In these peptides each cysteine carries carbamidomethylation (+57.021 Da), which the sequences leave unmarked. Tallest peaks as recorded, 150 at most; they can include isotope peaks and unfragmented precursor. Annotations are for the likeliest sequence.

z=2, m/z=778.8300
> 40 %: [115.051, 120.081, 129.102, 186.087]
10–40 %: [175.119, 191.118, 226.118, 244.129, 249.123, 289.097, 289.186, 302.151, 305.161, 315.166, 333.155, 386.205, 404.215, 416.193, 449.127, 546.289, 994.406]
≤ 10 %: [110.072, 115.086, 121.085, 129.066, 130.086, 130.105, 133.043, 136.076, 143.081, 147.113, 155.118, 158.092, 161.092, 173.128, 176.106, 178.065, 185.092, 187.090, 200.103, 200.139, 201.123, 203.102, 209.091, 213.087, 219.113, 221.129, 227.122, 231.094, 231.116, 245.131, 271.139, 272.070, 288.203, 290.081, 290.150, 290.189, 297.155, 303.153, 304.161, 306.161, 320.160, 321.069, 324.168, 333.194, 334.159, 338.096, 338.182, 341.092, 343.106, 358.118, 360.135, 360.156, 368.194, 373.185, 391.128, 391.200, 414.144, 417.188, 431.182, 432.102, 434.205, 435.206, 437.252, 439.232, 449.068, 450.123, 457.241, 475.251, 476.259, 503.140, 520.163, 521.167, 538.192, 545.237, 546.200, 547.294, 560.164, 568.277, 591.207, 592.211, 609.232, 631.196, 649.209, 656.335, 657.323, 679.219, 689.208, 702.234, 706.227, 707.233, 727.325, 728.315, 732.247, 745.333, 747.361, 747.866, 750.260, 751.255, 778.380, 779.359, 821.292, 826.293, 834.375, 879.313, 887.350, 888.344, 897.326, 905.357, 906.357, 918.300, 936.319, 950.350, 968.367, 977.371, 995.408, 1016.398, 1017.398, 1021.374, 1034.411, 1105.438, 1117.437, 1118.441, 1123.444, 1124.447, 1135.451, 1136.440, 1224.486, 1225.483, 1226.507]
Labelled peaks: 120.08 imm F | 186.09 b(2) | 115.05 b(1) | 244.13 int(DK) | 333.16 b(3) | 289.19 y(3) | 449.13 int(CCQ) | 191.12 int(AF-28) | 386.21 y(4)-18 | 416.19 b(4)-18 | 315.17 int(ADK) | 305.16 a(3) | 249.12 int(FT) | 289.10 int(CQ) | 404.22 y(4) | 546.29 y(6) | 994.41 y(9) | 302.15 int(AFT-18) | 475.25 y(5) | 321.07 int(CC) | 520.16 int(CCQA) | 1224.49 y(11) | 221.13 int(FT-28) | 320.16 int(AFT) | 545.24 b(5)-18 | 219.11 int(AF) | 158.09 a(2) | 1123.44 y(10) | 457.24 y(5)-18 | 133.04 imm C(cam) | 434.21 b(4) | 121.09 imm F+i | 834.38 y(8) | 360.14 int(CQA) | 995.41 y(9)+i | 143.08 y(2)-18 | 1225.48 y(11)+i | 391.13 int(TEC) | 161.09 y(2) | 1124.45 y(10)+i | 187.09 b(2)+i | 657.32 y(7)-17 | 334.16 b(3)+i | 290.08 int(EC) | 245.13 int(DK)+i | 306.16 a(3)+i | 547.29 y(6)+i | 200.14 int(KA) | 272.07 int(EC-18) | 200.10 int(QA) | 303.15 int(AFT-18)+i | 656.34 y(7)-18 | 521.17 int(CCQA)+i | 476.26 y(5)+i | 977.37 y(9)-17 | 271.14 int(QAA) | 290.19 y(3)+i | 1105.44 y(10)-18 | 435.21 b(4)+i
Proposed sequence: [Carbamyl]-AAFTECCQAADKAA, 0.99
Mods: carbamylation on the N-terminus | Elemental formula: C62H97N19O24S2 | Calculated monoisotopic mass: 1555.6395 Da | Precursor mass error: +3.8 ppm | From protein: Albumin (ALB, P02768) | Species: Homo sapiens | Residues the ladder does not order: C7-Q8

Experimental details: Sampled organism(s): Homo sapiens. Experimental condition: material: lung tissue; clinical group: lung squamous cell carcinoma tumor; method: label-free LC-MS/MS, Q Exactive, basic reversed-phase fractionation; fraction: bRPLC fraction 12. MS2 fragmentation method: HCD.